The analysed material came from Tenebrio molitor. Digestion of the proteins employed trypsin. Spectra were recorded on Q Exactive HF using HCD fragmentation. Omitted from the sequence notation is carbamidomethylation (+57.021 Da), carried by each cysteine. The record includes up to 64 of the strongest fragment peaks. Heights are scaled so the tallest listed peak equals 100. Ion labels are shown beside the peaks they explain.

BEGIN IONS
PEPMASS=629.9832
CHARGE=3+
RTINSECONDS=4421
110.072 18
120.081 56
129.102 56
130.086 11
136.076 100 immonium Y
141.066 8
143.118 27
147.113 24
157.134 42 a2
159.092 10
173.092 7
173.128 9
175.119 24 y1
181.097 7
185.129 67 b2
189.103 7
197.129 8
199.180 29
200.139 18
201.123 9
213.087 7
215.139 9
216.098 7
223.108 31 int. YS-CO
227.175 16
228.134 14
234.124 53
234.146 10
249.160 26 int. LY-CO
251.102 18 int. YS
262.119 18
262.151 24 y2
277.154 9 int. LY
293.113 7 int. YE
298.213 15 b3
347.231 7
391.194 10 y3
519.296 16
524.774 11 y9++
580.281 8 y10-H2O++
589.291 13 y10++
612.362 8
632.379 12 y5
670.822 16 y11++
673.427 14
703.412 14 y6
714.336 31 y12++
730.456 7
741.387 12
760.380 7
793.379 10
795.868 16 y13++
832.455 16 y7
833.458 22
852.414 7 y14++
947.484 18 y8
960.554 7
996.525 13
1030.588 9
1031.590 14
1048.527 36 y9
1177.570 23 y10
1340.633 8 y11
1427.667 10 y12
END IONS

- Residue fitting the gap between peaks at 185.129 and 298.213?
  The separation is 113.084, consistent with leucine or isoleucine (L/I) at residue mass 113.084.

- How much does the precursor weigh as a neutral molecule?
  Take the m/z, subtract 1.00728, multiply what remains by 3, and you get 1886.928 Da.

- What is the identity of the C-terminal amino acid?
  R, arginine.

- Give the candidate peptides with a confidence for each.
  IALYSYETDEAIKESR (secure, 99%)

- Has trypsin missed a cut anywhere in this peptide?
  Yes; the enzyme missed 1, after K13.

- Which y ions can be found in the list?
  y1, y2, y3, y5, y6, y7, y8, y9, y10, y11, y12, y13 and y14.